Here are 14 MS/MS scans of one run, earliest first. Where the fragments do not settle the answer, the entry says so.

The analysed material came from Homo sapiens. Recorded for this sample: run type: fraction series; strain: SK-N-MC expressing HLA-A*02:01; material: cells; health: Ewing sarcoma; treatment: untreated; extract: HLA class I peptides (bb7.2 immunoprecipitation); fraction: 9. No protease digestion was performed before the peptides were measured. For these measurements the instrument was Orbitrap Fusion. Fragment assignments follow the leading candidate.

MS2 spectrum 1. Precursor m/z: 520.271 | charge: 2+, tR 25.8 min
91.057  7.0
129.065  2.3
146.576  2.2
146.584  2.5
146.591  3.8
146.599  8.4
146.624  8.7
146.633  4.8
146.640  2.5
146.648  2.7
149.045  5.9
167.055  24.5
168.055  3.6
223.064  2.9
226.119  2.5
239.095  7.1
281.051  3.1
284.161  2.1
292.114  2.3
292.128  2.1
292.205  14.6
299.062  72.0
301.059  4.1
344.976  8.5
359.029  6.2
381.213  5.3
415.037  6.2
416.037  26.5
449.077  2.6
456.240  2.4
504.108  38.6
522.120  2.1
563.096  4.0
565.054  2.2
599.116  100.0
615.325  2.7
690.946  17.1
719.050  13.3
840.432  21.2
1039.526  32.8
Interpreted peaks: 284.161 [y3 +PPA], 381.213 [y4 +P], 615.325 [y6 +PH], 840.432 [y8 +PQ], 456.240 [y9 2+ +A], 129.065 [b2 +GA], 1039.526 [precursor]
Proposed peptides:
1. GAAPQPHPPPA | 70%

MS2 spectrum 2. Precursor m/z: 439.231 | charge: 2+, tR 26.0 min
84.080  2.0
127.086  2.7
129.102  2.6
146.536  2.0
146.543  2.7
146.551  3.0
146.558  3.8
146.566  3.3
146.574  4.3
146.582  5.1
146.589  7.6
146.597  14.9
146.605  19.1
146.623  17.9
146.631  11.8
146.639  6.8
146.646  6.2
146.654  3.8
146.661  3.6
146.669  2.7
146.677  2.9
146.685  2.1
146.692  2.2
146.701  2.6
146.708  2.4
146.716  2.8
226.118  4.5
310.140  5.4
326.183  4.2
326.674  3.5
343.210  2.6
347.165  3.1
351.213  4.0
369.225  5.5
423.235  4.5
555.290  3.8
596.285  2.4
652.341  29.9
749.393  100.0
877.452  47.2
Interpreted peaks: 343.210 [y3 +PRA], 555.290 [y5 +DP], 652.341 [y6 +P], 326.674 [y6 2+], 749.393 [y7 +P], 226.118 [b3 +AGP], 326.183 [y3-NH3], 423.235 [y4-NH3], 877.452 [precursor], 310.140 [internal PPD], 351.213 [internal PPR]
Proposed peptides:
1. AGPPDPPRA | 90%

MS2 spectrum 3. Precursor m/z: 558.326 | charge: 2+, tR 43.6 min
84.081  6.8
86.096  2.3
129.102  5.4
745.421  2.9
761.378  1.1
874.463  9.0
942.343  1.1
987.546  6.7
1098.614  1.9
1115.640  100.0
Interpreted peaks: 745.421 [y6], 874.463 [y7 +E], 987.546 [y8 +L], 1115.640 [precursor], 84.081 [immonium K-NH3], 86.096 [immonium L/I]
Proposed peptides:
1. KLEEKRAEL | 55%
2. KLESEIQRL | 35%
The fragments do not clearly separate these candidates.

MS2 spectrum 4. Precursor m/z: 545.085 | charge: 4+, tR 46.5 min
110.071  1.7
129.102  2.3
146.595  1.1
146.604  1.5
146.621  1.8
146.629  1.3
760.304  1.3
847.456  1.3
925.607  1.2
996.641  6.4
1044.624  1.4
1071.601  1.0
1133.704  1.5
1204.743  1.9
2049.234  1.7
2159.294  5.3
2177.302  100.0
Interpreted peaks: 996.641 [y9], 1133.704 [y10 +H], 1204.743 [y11 +A], 2049.234 [y18], 1044.624 [b9], 110.071 [immonium H]
Proposed peptides:
1. KLDRLAYIAHPKLGKRARA | 60%

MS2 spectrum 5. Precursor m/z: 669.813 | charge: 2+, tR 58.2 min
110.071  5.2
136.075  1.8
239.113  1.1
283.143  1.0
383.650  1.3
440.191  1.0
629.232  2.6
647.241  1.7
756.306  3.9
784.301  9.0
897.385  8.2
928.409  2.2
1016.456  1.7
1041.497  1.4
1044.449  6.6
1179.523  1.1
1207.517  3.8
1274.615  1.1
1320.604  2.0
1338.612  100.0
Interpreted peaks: 239.113 [b2 +HT], 647.241 [b6], 784.301 [b7 +H], 897.385 [b8 +L], 1044.449 [b9 +F], 1207.517 [b10 +Y], 629.232 [b6-H2O], 383.650 [b7-H2O 2+], 440.191 [b8-H2O 2+], 756.306 [a7], 1016.456 [a9], 1179.523 [a10], 1338.612 [precursor], 110.071 [immonium H], 136.075 [immonium Y]
Proposed peptides:
1. HTM(+15.99)SSSHLFYL | 99%

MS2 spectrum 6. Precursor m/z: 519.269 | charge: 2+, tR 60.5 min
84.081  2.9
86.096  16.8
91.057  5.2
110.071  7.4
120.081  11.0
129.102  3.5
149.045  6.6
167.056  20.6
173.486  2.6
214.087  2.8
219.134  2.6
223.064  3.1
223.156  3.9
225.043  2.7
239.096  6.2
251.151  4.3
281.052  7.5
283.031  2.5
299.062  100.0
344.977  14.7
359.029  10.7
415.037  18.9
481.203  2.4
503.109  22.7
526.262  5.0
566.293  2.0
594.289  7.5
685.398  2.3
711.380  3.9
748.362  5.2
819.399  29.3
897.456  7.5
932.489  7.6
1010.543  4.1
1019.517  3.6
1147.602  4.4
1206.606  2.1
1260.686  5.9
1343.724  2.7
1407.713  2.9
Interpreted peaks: 219.134 [y2 +LS], 251.151 [b2 +HL], 481.203 [b4 +DD], 594.289 [b5 +L], 748.362 [b7 +PG], 819.399 [b8 +A], 932.489 [b9 +L], 223.156 [a2], 566.293 [a5], 86.096 [immonium L/I], 110.071 [immonium H]
Proposed peptides:
1. HLDDLPGALS | 95%

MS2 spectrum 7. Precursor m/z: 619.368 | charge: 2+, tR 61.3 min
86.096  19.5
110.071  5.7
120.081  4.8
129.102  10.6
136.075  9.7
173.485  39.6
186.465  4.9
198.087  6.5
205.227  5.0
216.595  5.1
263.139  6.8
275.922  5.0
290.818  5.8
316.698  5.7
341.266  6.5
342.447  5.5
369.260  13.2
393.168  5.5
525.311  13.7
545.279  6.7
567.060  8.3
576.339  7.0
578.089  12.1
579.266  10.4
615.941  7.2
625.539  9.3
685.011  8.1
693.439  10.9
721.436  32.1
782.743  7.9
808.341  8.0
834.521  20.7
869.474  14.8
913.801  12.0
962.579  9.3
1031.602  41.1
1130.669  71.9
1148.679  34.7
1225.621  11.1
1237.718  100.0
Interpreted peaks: 869.474 [y9], 369.260 [b3 +RVL], 721.436 [b7], 834.521 [b8 +L], 962.579 [b9 +Q], 525.311 [b10 2+ +S], 1148.679 [b11 +V], 316.698 [b6-H2O 2+], 1031.602 [b10-H2O], 1130.669 [b11-H2O], 341.266 [a3], 693.439 [a7], 86.096 [immonium L/I]
Proposed peptides:
1. RVLPPSALQSVA | 95%

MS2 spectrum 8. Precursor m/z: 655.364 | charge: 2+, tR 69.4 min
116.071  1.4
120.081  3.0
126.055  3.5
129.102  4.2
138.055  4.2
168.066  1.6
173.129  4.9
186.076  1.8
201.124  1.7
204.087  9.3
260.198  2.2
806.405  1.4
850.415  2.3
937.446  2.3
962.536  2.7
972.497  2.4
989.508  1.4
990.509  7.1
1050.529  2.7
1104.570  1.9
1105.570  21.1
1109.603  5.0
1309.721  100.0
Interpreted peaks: 260.198 [y2 +KL], 962.536 [y8], 1109.603 [y9 +F], 201.124 [b2 +SL], 806.405 [b7], 937.446 [b8 +M], 1050.529 [b9 +I], 173.129 [a2], 1309.721 [precursor], 120.081 [immonium F]
Proposed peptides:
1. SLFSDKQMIKL | 90%

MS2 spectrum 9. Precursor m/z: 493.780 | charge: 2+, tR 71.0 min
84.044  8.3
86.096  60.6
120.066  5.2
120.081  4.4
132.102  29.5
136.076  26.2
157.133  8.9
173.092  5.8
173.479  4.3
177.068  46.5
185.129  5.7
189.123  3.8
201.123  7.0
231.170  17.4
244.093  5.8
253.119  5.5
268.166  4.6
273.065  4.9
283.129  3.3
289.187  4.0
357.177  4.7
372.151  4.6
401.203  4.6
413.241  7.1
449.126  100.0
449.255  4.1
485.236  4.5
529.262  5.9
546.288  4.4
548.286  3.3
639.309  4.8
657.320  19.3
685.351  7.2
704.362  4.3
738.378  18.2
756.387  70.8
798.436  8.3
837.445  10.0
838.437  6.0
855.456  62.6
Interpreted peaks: 132.102 [y1 +I], 231.170 [y2 +V], 173.092 [b2 +AT], 401.203 [b4 +LD], 529.262 [b5 +Q], 657.320 [b6 +Q], 756.387 [b7 +V], 855.456 [b8 +V], 268.166 [b3-H2O], 639.309 [b6-H2O], 738.378 [b7-H2O], 837.445 [b8-H2O], 838.437 [b8-NH3], 244.093 [internal DQ], 357.177 [internal LDQ], 372.151 [internal DQQ], 485.236 [internal LDQQ], 84.044 [immonium Q-NH3], 86.096 [immonium L/I]
Proposed peptides:
1. ATLDQQVVI | 95%

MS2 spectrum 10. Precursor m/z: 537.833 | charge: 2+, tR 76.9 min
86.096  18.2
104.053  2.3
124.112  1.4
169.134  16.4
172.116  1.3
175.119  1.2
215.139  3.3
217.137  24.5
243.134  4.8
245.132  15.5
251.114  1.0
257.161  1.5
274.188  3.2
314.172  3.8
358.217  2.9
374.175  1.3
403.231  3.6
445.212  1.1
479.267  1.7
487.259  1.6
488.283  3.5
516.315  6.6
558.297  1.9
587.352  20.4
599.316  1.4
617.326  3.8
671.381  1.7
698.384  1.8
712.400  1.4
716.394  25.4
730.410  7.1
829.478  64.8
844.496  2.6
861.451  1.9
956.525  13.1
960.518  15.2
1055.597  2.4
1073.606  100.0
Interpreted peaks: none made
Proposed peptides: unassigned
Part of the spectrum fits: IMLEALERV/2 at m/z 537.31, with 245.132 [b2], 274.188 [y2], 358.217 [b3], 403.231 [y3], 487.259 [b4], 516.315 [y4], 558.297 [b5], 587.352 [y5], 671.381 [b6], 716.394 [y6], 829.478 [y7], 956.525 [b8], 960.518 [y8]

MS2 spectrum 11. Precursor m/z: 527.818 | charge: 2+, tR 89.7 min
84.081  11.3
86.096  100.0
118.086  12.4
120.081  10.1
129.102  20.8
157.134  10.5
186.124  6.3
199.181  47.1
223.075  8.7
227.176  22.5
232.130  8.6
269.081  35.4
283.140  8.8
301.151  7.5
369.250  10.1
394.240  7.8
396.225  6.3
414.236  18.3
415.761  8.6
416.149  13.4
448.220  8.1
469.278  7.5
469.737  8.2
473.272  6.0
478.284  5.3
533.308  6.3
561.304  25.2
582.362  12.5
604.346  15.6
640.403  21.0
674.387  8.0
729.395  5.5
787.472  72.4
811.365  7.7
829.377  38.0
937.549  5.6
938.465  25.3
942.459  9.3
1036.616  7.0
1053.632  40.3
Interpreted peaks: 118.086 [y1 +V], 232.130 [y2 +N], 473.272 [y4 +IQ], 469.278 [b5], 582.362 [b6 +I], 937.549 [b9 +IQN], 157.134 [a2], 86.096 [immonium L/I]
Proposed peptides:
1. ALVANIIQNV | 80%

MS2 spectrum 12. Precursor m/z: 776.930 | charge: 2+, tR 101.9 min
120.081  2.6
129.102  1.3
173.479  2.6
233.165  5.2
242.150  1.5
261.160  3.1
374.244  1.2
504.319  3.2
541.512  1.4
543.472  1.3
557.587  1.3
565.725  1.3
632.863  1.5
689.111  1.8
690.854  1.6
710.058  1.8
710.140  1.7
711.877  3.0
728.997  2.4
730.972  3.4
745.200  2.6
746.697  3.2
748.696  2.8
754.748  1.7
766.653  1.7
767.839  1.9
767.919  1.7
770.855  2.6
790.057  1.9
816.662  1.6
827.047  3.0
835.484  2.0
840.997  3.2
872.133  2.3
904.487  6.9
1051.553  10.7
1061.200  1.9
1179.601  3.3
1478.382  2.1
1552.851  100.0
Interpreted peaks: none made
Proposed peptides: unknown

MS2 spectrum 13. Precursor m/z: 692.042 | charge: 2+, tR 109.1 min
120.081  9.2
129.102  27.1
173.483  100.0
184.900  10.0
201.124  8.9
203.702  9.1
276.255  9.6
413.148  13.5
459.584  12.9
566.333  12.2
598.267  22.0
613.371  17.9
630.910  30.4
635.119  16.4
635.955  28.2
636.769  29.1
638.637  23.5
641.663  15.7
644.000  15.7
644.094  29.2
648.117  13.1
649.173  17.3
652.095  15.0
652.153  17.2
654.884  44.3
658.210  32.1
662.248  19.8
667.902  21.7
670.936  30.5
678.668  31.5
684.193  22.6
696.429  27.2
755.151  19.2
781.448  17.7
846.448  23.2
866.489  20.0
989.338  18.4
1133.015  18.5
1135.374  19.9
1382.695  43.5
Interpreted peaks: none made
Proposed peptides: not identified

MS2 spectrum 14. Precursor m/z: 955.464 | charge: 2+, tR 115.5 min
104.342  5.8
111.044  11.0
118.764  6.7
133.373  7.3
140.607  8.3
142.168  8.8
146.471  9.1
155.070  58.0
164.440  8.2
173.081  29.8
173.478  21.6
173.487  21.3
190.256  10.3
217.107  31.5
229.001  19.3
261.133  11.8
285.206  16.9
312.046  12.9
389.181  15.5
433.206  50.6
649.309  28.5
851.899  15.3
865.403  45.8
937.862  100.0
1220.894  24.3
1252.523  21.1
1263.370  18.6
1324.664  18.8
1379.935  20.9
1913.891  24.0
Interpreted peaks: none made
Proposed peptides: no confident match